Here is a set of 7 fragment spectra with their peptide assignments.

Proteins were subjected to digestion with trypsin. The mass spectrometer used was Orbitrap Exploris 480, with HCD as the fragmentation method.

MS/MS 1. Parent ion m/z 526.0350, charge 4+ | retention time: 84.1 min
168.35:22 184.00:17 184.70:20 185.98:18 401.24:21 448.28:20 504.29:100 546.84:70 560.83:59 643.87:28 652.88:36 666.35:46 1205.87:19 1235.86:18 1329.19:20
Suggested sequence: RPLGGRELQLPSMSMLTSK 90%
Chemical formula: C89H157N27O27S2
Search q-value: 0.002
Ion assignments:
168.35 22 n/a
184.00 17 n/a
184.70 20 n/a
185.98 18 n/a
401.24 21 n/a
448.28 20 y4
504.29 100 b9^2+
546.84 70 n/a
560.83 59 b10^2+
643.87 28 b12-H2O^2+
652.88 36 b12^2+
666.35 46 y6
1205.87 19 n/a
1235.86 18 n/a
1329.19 20 n/a

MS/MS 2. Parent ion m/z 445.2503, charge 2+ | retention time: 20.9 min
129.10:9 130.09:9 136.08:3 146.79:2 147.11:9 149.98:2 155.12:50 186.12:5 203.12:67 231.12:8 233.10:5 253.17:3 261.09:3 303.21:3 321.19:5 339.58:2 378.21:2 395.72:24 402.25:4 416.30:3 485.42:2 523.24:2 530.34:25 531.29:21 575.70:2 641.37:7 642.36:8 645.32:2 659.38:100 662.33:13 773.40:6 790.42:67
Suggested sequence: VMENIRK 99%
Chemical formula: C37H68N12O11S
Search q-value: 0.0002
Protein: Uncharacterized protein LOC113502397 (LOC113502397, A0A7E5WGD1)
Location: 2348-2354
Species: Trichoplusia ni
Ion assignments:
129.10 9 y1-H2O
130.09 9 y1-NH3
136.08 3 n/a
146.79 2 n/a
147.11 9 y1
149.98 2 n/a
155.12 50 n/a
186.12 5 n/a
203.12 67 a2
231.12 8 b2
233.10 5 internal-ME-CO
253.17 3 n/a
261.09 3 internal-ME
303.21 3 y2
321.19 5 y5-H2O^2+
339.58 2 n/a
378.21 2 n/a
395.72 24 y6^2+
402.25 4 n/a
416.30 3 y3
485.42 2 n/a
523.24 2 n/a
530.34 25 y4
531.29 21 n/a
575.70 2 n/a
641.37 7 y5-H2O
642.36 8 y5-NH3
645.32 2 n/a
659.38 100 y5
662.33 13 n/a
773.40 6 y6-NH3
790.42 67 y6

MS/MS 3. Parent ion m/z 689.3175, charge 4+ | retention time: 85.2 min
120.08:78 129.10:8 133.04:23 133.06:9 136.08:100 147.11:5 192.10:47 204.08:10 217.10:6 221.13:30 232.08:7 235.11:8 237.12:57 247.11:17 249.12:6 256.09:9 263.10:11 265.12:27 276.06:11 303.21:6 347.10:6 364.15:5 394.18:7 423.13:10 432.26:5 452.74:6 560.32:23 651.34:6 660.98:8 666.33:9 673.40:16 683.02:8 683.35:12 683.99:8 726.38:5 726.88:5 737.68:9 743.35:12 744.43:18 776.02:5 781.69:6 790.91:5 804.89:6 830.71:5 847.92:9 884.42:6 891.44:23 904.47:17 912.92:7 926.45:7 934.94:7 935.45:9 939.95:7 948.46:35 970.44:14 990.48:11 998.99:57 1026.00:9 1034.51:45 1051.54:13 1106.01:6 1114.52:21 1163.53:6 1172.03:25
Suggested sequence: YTFDC(cam)ATNSNERMLFC(cam)AIQERK 99%
Chemical formula: C116H180N34O38S3
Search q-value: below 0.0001
Ion assignments:
120.08 78 imm F
129.10 8 y1-H2O
133.04 23 imm C(cam)
133.06 9 n/a
136.08 100 imm Y
147.11 5 y1
192.10 47 n/a
204.08 10 internal-C(cam)A-CO
217.10 6 n/a
221.13 30 internal-TF-CO
232.08 7 internal-C(cam)A
235.11 8 internal-FD-CO
237.12 57 a2
247.11 17 b2-H2O
249.12 6 internal-TF
256.09 9 n/a
263.10 11 internal-FD
265.12 27 b2
276.06 11 internal-DC(cam)
303.21 6 y2
347.10 6 internal-DC(cam)A
364.15 5 internal-TFD
394.18 7 b3-H2O
423.13 10 internal-FDC(cam)
432.26 5 y3
452.74 6 y7^2+
560.32 23 y4
651.34 6 n/a
660.98 8 n/a
666.33 9 y16^3+
673.40 16 y5
683.02 8 n/a
683.35 12 n/a
683.99 8 n/a
726.38 5 y11^2+
726.88 5 y11^2+ M+1
737.68 9 n/a
743.35 12 y18^3+
744.43 18 y6
776.02 5 n/a
781.69 6 y19^3+
790.91 5 y12^2+
804.89 6 n/a
830.71 5 y20^3+
847.92 9 y13^2+
884.42 6 n/a
891.44 23 y14^2+
904.47 17 y7
912.92 7 n/a
926.45 7 n/a
934.94 7 n/a
935.45 9 n/a
939.95 7 y15-NH3^2+
948.46 35 y15^2+
970.44 14 n/a
990.48 11 y16-NH3^2+
998.99 57 y16^2+
1026.00 9 y17-NH3^2+
1034.51 45 y17^2+
1051.54 13 y8
1106.01 6 y18-NH3^2+
1114.52 21 y18^2+
1163.53 6 y19-NH3^2+
1172.03 25 y19^2+

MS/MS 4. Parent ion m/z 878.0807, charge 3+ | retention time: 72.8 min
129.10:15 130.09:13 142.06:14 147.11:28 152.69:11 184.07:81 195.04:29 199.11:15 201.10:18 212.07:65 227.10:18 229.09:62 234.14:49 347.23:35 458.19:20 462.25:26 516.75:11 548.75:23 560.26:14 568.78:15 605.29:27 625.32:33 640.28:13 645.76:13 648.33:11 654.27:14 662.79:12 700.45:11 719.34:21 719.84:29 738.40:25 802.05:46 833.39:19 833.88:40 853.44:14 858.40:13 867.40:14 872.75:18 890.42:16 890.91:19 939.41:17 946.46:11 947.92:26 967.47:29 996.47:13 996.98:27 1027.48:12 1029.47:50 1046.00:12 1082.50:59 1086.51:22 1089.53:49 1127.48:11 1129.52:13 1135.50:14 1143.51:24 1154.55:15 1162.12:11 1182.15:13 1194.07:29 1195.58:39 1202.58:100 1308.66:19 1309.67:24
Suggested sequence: NNPESVTREHC(cam)LIDNDIYDLSK 99%
Chemical formula: C110H174N32O41S
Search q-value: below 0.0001
Ion assignments:
129.10 15 y1-H2O
130.09 13 y1-NH3
142.06 14 n/a
147.11 28 y1
152.69 11 n/a
184.07 81 n/a
195.04 29 n/a
199.11 15 internal-PE-CO
201.10 18 a2
212.07 65 b2-NH3
227.10 18 internal-PE
229.09 62 b2
234.14 49 y2
347.23 35 y3
458.19 20 internal-IDND
462.25 26 y4
516.75 11 n/a
548.75 23 n/a
560.26 14 n/a
568.78 15 n/a
605.29 27 n/a
625.32 33 y5
640.28 13 n/a
645.76 13 n/a
648.33 11 n/a
654.27 14 b11-NH3^2+
662.79 12 b11^2+
700.45 11 n/a
719.34 21 b12^2+
719.84 29 b12^2+ M+1
738.40 25 y6
802.05 46 y20^3+
833.39 19 b14^2+
833.88 40 n/a
853.44 14 y7
858.40 13 n/a
867.40 14 n/a
872.75 18 n/a
890.42 16 n/a
890.91 19 n/a
939.41 17 b16-NH3^2+
946.46 11 n/a
947.92 26 b16^2+
967.47 29 y8
996.47 13 y16^2+
996.98 27 y16^2+ M+1
1027.48 12 b9
1029.47 50 n/a
1046.00 12 y17^2+
1082.50 59 y9
1086.51 22 n/a
1089.53 49 y18^2+
1127.48 11 n/a
1129.52 13 n/a
1135.50 14 n/a
1143.51 24 b19^2+
1154.55 15 n/a
1162.12 11 n/a
1182.15 13 n/a
1194.07 29 y20-NH3^2+
1195.58 39 y10
1202.58 100 y20^2+
1308.66 19 y11
1309.67 24 y11 M+1

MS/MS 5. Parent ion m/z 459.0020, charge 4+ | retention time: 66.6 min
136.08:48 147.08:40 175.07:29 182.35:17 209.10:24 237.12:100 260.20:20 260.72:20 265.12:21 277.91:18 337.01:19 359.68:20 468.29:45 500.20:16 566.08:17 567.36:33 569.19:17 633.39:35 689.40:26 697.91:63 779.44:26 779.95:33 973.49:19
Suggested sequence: SSTYEVRLTQTVAHLK 90%
Chemical formula: C80H133N23O26
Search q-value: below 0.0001
Ion assignments:
136.08 48 imm Y
147.08 40 a2
175.07 29 b2
182.35 17 n/a
209.10 24 internal-AH
237.12 100 internal-TY-CO
260.20 20 y2
260.72 20 n/a
265.12 21 internal-TY
277.91 18 n/a
337.01 19 n/a
359.68 20 n/a
468.29 45 y4
500.20 16 n/a
566.08 17 n/a
567.36 33 y5
569.19 17 n/a
633.39 35 y11^2+
689.40 26 y12-NH3^2+
697.91 63 y12^2+
779.44 26 y13^2+
779.95 33 y13^2+ M+1
973.49 19 n/a

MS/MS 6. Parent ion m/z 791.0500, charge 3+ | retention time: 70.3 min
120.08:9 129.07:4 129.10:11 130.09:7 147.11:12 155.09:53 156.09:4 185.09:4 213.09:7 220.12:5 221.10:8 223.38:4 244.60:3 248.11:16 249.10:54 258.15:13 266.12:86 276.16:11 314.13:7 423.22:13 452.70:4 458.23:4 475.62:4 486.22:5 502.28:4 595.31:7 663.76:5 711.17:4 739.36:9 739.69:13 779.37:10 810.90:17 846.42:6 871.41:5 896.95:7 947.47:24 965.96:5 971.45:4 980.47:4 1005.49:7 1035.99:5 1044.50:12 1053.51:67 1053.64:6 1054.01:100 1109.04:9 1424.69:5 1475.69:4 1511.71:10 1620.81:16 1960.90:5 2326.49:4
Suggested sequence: HQPDTTAPVSVRGWEDATFEK 90%
Chemical formula: C104H155N29O35
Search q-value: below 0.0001
Ion assignments:
120.08 9 imm F
129.07 4 n/a
129.10 11 y1-H2O
130.09 7 y1-NH3
147.11 12 y1
155.09 53 n/a
156.09 4 n/a
185.09 4 internal-PD-CO
213.09 7 internal-PD
220.12 5 n/a
221.10 8 n/a
223.38 4 n/a
244.60 3 n/a
248.11 16 b2-H2O
249.10 54 b2-NH3
258.15 13 y2-H2O
266.12 86 b2
276.16 11 y2
314.13 7 internal-PDT
423.22 13 y3
452.70 4 n/a
458.23 4 n/a
475.62 4 n/a
486.22 5 internal-PDTTA
502.28 4 n/a
595.31 7 y5
663.76 5 n/a
711.17 4 n/a
739.36 9 n/a
739.69 13 n/a
779.37 10 n/a
810.90 17 y14^2+
846.42 6 y15^2+
871.41 5 n/a
896.95 7 y16^2+
947.47 24 b9
965.96 5 b18-H2O^2+
971.45 4 n/a
980.47 4 n/a
1005.49 7 n/a
1035.99 5 n/a
1044.50 12 y19-H2O^2+
1053.51 67 y19^2+
1053.64 6 n/a
1054.01 100 y19^2+ M+1
1109.04 9 y20-NH3^2+
1424.69 5 y12
1475.69 4 n/a
1511.71 10 n/a
1620.81 16 y14
1960.90 5 n/a
2326.49 4 n/a

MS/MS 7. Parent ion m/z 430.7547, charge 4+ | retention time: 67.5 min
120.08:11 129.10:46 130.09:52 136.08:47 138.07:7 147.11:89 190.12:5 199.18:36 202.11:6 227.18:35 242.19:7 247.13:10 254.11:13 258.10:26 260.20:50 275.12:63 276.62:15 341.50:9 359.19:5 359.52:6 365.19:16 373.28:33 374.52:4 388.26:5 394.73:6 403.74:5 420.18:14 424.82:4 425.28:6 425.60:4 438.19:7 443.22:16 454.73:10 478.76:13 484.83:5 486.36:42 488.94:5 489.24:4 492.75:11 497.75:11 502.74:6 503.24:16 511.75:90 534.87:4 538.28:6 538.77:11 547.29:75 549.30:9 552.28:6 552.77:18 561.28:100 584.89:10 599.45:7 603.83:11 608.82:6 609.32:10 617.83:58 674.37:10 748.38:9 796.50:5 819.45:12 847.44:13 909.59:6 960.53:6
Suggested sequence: HHYNTVRNVLILIK 99%
Chemical formula: C79H130N24O19
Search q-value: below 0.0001
Ion assignments:
120.08 11 n/a
129.10 46 y1-H2O
130.09 52 y1-NH3
136.08 47 imm Y
138.07 7 b2^2+
147.11 89 y1
190.12 5 n/a
199.18 36 internal-LI-CO
202.11 6 n/a
227.18 35 internal-LI
242.19 7 y2-H2O
247.13 10 a2
254.11 13 n/a
258.10 26 n/a
260.20 50 y2
275.12 63 b2
276.62 15 b4^2+
341.50 9 b8^3+
359.19 5 n/a
359.52 6 n/a
365.19 16 n/a
373.28 33 y3
374.52 4 b9^3+
388.26 5 n/a
394.73 6 n/a
403.74 5 n/a
420.18 14 b3-H2O
424.82 4 n/a
425.28 6 n/a
425.60 4 n/a
438.19 7 b3
443.22 16 n/a
454.73 10 b7^2+
478.76 13 n/a
484.83 5 y8^2+
486.36 42 y4
488.94 5 n/a
489.24 4 n/a
492.75 11 n/a
497.75 11 n/a
502.74 6 b8-H2O^2+
503.24 16 b8-NH3^2+
511.75 90 b8^2+
534.87 4 n/a
538.28 6 n/a
538.77 11 n/a
547.29 75 n/a
549.30 9 n/a
552.28 6 b9-H2O^2+
552.77 18 b9-NH3^2+
561.28 100 b9^2+
584.89 10 y10^2+
599.45 7 y5
603.83 11 n/a
608.82 6 b10-H2O^2+
609.32 10 b10-NH3^2+
617.83 58 b10^2+
674.37 10 b11^2+
748.38 9 n/a
796.50 5 n/a
819.45 12 n/a
847.44 13 n/a
909.59 6 n/a
960.53 6 n/a